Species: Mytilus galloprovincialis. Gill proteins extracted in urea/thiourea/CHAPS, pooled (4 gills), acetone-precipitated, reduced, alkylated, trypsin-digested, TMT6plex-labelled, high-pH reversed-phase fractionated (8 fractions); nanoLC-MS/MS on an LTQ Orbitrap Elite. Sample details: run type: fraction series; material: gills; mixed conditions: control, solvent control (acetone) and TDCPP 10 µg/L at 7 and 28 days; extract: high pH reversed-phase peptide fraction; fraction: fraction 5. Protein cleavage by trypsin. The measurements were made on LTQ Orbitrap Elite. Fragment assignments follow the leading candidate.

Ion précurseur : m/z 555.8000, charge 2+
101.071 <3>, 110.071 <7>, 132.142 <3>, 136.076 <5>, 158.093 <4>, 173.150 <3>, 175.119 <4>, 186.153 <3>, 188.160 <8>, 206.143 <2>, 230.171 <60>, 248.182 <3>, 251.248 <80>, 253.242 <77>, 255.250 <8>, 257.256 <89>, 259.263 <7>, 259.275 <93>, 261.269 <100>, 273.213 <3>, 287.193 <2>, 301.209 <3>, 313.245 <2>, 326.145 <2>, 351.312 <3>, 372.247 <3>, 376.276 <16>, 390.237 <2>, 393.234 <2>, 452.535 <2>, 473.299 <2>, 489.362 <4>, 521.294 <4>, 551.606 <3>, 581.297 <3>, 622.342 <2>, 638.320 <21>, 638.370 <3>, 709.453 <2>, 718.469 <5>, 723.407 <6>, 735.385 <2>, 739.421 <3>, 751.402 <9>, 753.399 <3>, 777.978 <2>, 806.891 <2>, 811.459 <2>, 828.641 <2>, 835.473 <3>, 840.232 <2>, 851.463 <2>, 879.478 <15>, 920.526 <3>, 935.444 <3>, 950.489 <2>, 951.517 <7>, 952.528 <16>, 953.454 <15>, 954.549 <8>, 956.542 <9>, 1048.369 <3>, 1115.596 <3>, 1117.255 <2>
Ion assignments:
175.12  y1
287.19  b1
581.30  b3
638.32  b4
751.40  b5
158.09  y1-NH3
390.24  a2
723.41  a5
101.07  immonium Q
136.08  immonium Y
230.17  tag ion
Proposed peptides: {"(tmt)-GMYGLQGR": "probable, 90%"}
PTMs: a TMT 6/10/11-plex tag on the N-terminus
Calculated monoisotopic mass: 1109.5855 Da
Error: -0.0 ppm
Share of listed intensity explained: 15%
Bond coverage: 5 of 7
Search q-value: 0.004